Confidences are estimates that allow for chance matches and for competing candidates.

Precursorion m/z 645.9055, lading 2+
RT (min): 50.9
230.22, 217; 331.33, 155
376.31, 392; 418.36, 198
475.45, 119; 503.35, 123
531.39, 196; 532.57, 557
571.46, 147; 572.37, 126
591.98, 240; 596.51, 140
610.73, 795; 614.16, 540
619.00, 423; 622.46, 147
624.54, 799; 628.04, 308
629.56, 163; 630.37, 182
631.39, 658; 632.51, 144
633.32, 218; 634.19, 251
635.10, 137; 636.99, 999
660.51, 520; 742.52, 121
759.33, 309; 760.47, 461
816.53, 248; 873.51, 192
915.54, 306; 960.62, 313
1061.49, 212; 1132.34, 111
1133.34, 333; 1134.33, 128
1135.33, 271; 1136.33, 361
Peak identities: {"331.33": "b1", "376.31": "y1", "418.36": "b2", "475.45": "y2", "503.35": "a3", "531.39": "b3", "532.57": "y3", "631.39": "y4", "632.51": "y4 13C", "636.99": "prec-H2O²⁺", "660.51": "b4", "742.52": "y5-H2O", "759.33": "b5", "760.47": "y5", "816.53": "b6", "873.51": "y6", "915.54": "b7", "960.62": "y7"}
Assignment: [TMT6plex]-TSIEVGVK[TMT6plex] [high]
Monoisotopic mass: 1289.7960 Da | Bond coverage: 7 of 7 | Source protein: POU domain, class 3, transcription factor 1 (POU3F1, Q03052) | Protein's organism: Homo sapiens | Neutral mass: 1289.796 Da

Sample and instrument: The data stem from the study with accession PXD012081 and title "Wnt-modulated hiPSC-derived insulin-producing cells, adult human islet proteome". In terms of species, the sample is from Homo sapiens. Experimental condition: run type: fraction series; material: hiPSC-derived pancreatic endocrine cells and adult pancreatic islets (mixed in TMT pool); extract: basic pH reversed-phase peptide fraction. The digest was prepared with trypsin. Run on Orbitrap Fusion, fragmented with CID. Fragment tolerance: 0.5 m/z.